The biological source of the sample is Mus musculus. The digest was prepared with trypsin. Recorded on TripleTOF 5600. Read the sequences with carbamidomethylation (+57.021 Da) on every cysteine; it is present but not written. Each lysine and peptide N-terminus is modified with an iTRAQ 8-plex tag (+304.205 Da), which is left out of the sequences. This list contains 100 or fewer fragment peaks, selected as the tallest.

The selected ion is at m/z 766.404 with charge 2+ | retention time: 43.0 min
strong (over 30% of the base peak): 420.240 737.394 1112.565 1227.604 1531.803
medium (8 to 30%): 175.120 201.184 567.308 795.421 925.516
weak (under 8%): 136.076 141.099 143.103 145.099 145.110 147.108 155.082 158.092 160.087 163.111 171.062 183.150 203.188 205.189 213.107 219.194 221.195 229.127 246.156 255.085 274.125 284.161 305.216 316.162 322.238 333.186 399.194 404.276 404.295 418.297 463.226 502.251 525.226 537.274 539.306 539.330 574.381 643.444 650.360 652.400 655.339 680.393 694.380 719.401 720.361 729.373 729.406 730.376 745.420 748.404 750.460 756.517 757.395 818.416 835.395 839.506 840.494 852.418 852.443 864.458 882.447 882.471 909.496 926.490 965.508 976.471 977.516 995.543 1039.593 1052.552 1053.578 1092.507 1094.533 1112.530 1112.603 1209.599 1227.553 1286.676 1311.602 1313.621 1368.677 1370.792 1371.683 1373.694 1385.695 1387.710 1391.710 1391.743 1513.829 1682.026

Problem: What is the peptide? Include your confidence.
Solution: DFLDSLGFSAR (0.99)

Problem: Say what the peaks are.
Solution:
175.12 y1+ +R
246.16 y2+ +A
333.19 y3+ +S
537.27 y5+ +GF
650.36 y6+ +L
737.39 y7+ +S
852.42 y8+ +D
965.51 y9+ +L
1112.57 y10+ +F
420.24 b1+ +D
567.31 b2+ +F
680.39 b3+ +L
795.42 b4+ +D
882.45 b5+ +S
995.54 b6+ +L
1052.55 b7+ +G
1286.68 b9+ +FS
158.09 y1-NH3+
229.13 y2-NH3+
316.16 y3-NH3+
463.23 y4-NH3+
720.36 y7-NH3+
835.40 y8-NH3+
977.52 b6-H2O+
539.31 a2+
652.40 a3+
757.40 p-H2O++
1531.80 p+

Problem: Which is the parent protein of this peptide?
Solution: Thymidylate synthase (Tyms, P07607), residues 110 to 120.

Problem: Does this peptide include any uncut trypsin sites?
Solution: Count: 0.